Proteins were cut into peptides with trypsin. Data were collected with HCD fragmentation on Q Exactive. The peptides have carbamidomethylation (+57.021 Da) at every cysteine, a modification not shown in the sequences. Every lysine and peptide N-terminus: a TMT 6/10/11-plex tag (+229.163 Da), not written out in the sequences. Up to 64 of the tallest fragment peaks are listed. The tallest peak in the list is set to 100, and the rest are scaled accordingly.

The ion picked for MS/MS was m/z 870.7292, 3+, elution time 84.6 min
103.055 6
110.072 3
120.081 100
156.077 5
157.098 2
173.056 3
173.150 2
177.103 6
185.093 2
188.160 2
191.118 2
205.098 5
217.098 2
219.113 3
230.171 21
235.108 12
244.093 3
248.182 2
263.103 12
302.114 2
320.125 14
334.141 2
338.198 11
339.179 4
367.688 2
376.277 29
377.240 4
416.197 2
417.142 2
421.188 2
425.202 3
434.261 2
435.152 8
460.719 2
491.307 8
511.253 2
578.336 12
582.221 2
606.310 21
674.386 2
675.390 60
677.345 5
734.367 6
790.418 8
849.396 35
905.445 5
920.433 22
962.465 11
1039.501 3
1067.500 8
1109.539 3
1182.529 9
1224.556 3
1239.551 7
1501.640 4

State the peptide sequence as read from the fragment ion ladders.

The precursor ion (m/z 870.7292, charge 3+) has a neutral mass of 2609.166 Da.

Beginning at water plus a proton (19.018), read the y ions from the C-terminus:
y1 376.277: +357.259 = K(+229.16)
y2 491.307: +115.030 = D
y3 578.336: +87.029 = S
y4 675.390: +97.054 = P
y5 790.418: +115.028 = D
y6 905.445: +115.027 = D
y7 962.465: +57.020 = G
y8 1109.539: +147.074 = F
y9 1224.556: +115.017 = D
The last y ion falls 1385.62 short of MH+, which corresponds to an unread stretch

b ions read from the N-terminal end; the starting point is a proton (1.007):
b1 377.240: +376.233 = F with the terminal +229.16
b2 434.261: +57.021 = G
b4 606.310: +172.049 = a gap, perhaps D + G
b5 677.345: +71.035 = A
b6 734.367: +57.022 = G
b7 849.396: +115.029 = D
b8 920.433: +71.037 = A
b9 1067.500: +147.067 = F
b10 1182.529: +115.029 = D
b11 1239.551: +57.022 = G
b13 1501.640: +262.089 = a gap, perhaps D + F, or M + M

b 1239.551 plus y 1224.556 differs from the neutral mass plus two protons by 147.07 = F

Result: FG[172.049]AGDAFDGFDFGDDPSDK, incomplete where a mass is shown.

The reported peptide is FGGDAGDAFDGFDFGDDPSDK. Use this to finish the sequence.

172.049: GD, 172.048 by calculation
Whole peptide: calculated 2609.160 Da, measured 2609.166.

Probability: 0.99
Fragment matches:
* 376.277 = y1 +K
* 491.307 = y2 +D
* 578.336 = y3 +S
* 675.390 = y4 +P
* 338.198 = y4²⁺
* 790.418 = y5 +D
* 905.445 = y6 +D
* 962.465 = y7 +G
* 1109.539 = y8 +F
* 1224.556 = y9 +D
* 377.240 = b1 +F
* 434.261 = b2 +G
* 606.310 = b4 +GD
* 677.345 = b5 +A
* 734.367 = b6 +G
* 849.396 = b7 +D
* 920.433 = b8 +A
* 1067.500 = b9 +F
* 1182.529 = b10 +D
* 1239.551 = b11 +G
* 1501.640 = b13 +FD
* 1039.501 = a9
* 157.098 = internal PS-CO
* 173.056 = internal GD
* 177.103 = internal GF-CO
* 185.093 = internal PS
* 191.118 = internal AF-CO
* 205.098 = internal GF
* 219.113 = internal AF
* 235.108 = internal FD-CO
* 244.093 = internal GDA
* 263.103 = internal FD
* 320.125 = internal FDG
* 334.141 = internal DAF
* 435.152 = internal DGFD
* 120.081 = immonium F
* 230.171 = intact tag